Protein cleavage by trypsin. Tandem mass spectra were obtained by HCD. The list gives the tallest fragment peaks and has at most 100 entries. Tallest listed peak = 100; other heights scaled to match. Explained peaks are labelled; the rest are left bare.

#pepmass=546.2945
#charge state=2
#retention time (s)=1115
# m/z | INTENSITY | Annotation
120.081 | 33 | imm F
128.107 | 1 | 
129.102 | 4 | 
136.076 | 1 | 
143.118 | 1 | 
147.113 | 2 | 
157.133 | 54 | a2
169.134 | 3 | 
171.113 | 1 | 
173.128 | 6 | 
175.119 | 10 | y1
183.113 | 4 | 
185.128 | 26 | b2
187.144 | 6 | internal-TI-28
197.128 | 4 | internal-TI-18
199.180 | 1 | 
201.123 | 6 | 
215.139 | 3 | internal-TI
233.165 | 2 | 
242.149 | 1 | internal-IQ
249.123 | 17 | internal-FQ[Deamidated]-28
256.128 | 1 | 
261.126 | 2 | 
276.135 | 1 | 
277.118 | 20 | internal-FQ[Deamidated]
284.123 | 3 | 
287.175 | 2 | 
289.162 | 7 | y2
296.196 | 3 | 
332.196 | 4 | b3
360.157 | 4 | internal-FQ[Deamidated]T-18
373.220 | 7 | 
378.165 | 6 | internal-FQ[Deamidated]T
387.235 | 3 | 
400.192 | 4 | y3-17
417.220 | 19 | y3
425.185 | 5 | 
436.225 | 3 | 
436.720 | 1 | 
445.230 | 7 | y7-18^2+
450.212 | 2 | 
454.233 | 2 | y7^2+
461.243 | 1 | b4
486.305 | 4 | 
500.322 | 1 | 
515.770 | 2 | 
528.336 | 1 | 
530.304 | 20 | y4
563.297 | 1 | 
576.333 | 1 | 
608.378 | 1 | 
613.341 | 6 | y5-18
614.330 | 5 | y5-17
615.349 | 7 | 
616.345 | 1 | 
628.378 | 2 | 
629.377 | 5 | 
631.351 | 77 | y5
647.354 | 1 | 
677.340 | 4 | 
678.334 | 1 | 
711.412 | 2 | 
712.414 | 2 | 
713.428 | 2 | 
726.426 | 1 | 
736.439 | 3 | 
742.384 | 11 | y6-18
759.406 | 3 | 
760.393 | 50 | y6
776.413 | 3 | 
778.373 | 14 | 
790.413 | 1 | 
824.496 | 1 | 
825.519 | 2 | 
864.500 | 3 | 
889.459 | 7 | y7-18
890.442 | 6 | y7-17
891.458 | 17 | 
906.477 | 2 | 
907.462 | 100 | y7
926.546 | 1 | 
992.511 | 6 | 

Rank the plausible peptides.
AIFQ[Deamidated]TIQNR
Estimated probability: 99%
Alternative assignments: -

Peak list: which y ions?
y1, y2, y3, y4, y5, y6 and y7.

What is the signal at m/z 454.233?
Peak at m/z 454.233, assigned y7^2+: the last 7 residues (FQTIQNR), charge 2+.